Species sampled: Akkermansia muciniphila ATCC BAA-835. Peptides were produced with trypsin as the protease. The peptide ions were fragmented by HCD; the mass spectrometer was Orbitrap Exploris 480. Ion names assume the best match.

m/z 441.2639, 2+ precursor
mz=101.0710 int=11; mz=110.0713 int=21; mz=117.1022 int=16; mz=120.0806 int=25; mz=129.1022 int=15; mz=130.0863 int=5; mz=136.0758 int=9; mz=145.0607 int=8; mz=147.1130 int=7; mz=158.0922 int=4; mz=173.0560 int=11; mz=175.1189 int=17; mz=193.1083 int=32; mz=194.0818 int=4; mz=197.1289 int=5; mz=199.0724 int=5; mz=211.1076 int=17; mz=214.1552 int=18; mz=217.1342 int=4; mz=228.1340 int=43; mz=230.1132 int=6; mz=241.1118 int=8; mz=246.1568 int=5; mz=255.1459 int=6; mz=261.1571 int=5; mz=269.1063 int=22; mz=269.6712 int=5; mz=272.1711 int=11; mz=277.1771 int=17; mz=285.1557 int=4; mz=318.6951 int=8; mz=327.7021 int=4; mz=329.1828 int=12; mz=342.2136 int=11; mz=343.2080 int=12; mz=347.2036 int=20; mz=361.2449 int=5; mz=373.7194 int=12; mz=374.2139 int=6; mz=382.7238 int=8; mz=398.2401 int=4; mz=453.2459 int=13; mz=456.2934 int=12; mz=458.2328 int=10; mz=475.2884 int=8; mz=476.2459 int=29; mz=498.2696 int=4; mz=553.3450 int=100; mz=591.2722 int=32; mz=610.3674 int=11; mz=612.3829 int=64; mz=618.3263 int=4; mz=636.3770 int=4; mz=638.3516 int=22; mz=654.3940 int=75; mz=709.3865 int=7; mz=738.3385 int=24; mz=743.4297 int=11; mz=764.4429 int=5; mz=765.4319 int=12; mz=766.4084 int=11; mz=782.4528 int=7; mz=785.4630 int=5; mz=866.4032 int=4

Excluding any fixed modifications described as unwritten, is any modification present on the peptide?
No modification to report.

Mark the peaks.
101.07 [imm. Q]; 158.09 [y1-NH3]; 175.12 [y1]; 211.11 [b2-NH3]; 228.13 [b2]; 230.11 [int(QT)]; 255.15 [y2-NH3]; 272.17 [y2]; 277.18 [y5++]; 318.70 [y6-H2O++]; 327.70 [y6++]; 329.18 [b3]; 343.21 [y3]; 382.72 [y7-H2O++]; 456.29 [y4]; 553.35 [y5]; 636.38 [y6-H2O]; 654.39 [y6]; 764.44 [y7-H2O]; 765.43 [y7-NH3]; 782.45 [y7]

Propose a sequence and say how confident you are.
#1 VQTPLAPR (0.99)

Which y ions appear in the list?
y1, y2, y3, y4, y5, y6 and y7.

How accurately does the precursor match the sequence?
The theoretical m/z is 441.2638, which gives an error of +0.2 ppm.